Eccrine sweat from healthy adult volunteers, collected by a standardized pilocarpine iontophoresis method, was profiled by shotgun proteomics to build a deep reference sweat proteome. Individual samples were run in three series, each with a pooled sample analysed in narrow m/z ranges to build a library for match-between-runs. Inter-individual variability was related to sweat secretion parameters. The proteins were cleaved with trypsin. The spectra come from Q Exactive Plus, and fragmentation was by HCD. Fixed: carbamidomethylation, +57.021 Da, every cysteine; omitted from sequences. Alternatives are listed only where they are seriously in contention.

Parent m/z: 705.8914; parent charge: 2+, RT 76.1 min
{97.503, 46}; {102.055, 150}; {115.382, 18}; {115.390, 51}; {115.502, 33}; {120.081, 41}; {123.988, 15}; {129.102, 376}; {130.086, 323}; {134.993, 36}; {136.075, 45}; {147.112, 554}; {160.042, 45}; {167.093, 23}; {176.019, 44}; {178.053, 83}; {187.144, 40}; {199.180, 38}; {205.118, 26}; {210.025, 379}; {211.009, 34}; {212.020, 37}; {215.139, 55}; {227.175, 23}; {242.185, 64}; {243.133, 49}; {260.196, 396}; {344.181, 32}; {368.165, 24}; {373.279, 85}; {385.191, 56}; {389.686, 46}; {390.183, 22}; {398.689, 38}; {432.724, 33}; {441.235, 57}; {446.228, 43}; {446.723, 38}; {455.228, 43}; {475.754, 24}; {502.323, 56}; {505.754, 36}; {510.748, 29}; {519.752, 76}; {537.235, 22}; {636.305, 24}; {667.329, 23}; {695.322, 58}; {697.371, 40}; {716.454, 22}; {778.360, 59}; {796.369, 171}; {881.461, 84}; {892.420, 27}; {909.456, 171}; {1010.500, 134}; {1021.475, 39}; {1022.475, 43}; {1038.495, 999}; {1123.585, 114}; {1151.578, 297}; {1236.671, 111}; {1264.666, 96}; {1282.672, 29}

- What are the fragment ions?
  y1 +K = 147.112; y2 +L = 260.196; y3 +I = 373.279; y4 +E = 502.323; y6 +TI = 716.454; b3 +NNR = 385.191; b5 +FY = 695.322; b6 +T = 796.369; b6(2+) = 398.689; b7 +I = 909.456; b7(2+) = 455.228; b8 +E = 1038.495; b8(2+) = 519.752; b9 +I = 1151.578; b10 +L = 1264.666; y1-18 = 129.102; y1-17 = 130.086; y2-18 = 242.185; b3-17 = 368.165; b6-18 = 778.360; b6-18(2+) = 389.686; b7-17 = 892.420; b7-18(2+) = 446.228; b8-17 = 1021.475; b8-18(2+) = 510.748; a5 = 667.329; a7 = 881.461; a8 = 1010.500; a9 = 1123.585; a10 = 1236.671; precursor-17(2+) = 697.371; int(TI-28) = 187.144; int(IL-28) = 199.180; int(TI) = 215.139; int(IL) = 227.175; int(IE) = 243.133; int(TIE) = 344.181; imm E = 102.055; imm F = 120.081; imm Y = 136.075; b8-17 M+1 = 1022.475

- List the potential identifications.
  NNRFYTIEILK - 99%